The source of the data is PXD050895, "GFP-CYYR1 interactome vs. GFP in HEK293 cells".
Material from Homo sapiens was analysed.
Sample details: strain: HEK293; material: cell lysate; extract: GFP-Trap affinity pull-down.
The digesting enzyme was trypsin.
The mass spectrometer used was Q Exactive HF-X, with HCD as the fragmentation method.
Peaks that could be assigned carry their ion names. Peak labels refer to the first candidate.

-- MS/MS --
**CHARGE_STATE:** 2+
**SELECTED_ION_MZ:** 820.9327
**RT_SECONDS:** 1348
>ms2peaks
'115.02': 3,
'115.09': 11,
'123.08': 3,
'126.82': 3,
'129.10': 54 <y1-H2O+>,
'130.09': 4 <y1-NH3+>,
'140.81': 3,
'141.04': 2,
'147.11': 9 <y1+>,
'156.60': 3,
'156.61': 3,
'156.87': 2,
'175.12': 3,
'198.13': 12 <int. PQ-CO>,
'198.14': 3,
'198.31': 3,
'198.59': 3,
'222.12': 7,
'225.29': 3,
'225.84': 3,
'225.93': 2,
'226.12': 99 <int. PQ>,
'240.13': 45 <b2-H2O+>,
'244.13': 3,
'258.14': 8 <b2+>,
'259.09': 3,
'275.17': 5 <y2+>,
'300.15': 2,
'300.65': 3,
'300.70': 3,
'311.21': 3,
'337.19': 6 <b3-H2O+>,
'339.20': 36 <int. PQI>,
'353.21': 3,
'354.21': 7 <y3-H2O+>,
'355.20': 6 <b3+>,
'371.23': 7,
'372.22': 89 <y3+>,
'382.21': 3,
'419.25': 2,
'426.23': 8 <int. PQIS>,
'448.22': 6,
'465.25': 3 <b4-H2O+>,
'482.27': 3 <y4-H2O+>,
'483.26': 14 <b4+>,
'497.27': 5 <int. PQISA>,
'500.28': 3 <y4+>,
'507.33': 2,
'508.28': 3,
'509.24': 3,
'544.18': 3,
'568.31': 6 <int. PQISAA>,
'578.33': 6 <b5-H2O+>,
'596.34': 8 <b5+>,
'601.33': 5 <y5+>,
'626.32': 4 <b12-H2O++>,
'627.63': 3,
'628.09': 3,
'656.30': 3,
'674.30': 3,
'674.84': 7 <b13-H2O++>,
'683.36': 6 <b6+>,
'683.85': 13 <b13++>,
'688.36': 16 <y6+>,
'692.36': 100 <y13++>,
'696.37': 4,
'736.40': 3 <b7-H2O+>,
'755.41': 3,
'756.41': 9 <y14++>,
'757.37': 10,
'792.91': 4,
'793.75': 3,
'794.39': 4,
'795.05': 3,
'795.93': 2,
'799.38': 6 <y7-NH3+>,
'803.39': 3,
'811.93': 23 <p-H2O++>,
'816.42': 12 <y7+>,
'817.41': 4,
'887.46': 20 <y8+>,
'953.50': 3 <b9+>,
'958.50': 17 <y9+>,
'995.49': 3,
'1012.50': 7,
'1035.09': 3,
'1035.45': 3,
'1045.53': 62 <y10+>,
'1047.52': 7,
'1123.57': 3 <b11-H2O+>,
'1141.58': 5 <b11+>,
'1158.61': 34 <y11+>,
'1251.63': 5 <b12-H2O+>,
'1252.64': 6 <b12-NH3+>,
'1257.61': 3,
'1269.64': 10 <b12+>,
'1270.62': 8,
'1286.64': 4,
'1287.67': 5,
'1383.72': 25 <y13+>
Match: EKPQISAAQSTQPQK - near certain, 99%
Modifications: none; Molecular formula: C69H117N21O25; Precursor mass error: -1.3 ppm; Matched intensity: 81%; Bonds covered: 14 of 14; Protein match: Ubiquitin-associated protein 2 (UBAP2, Q5T6F2); Organism: Homo sapiens; Residues the ladder does not order: none